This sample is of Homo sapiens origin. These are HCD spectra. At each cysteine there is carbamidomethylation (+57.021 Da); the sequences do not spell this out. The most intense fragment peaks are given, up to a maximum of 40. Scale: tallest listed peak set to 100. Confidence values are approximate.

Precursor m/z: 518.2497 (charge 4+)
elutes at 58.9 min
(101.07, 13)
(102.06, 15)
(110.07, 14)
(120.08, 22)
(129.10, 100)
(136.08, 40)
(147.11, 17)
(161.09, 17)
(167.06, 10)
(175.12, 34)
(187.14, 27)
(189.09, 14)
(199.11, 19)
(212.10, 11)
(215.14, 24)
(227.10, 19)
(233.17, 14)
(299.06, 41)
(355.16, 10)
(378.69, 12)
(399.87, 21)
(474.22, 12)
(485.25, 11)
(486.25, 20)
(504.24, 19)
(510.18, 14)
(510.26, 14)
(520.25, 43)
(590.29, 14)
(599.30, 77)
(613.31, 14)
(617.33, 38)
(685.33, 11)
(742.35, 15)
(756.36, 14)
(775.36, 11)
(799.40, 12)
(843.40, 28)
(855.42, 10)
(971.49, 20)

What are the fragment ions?
175.12 y1, 485.25 y3, 613.31 y4, 742.35 y5, 843.40 y6, 971.49 y7, 486.25 y7^2+, 599.30 y9^2+, 399.87 y9^3+, 474.22 b4, 590.29 y9-H2O^2+, 101.07 immonium Q, 102.06 immonium E, 120.08 immonium F, 136.08 immonium Y

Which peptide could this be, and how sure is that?
- TKDEPNSTPEKTEQFYR (99%)

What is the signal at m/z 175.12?
m/z 175.12 is labelled y1, which refers to the last residue (R), charge 1+.

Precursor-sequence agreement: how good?
We calculate m/z 518.2498, so the error is -0.2 ppm.

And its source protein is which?
Ribosomal L1 domain-containing protein 1 (RSL1D1, O76021), residues 99 to 115.

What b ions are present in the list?
b4.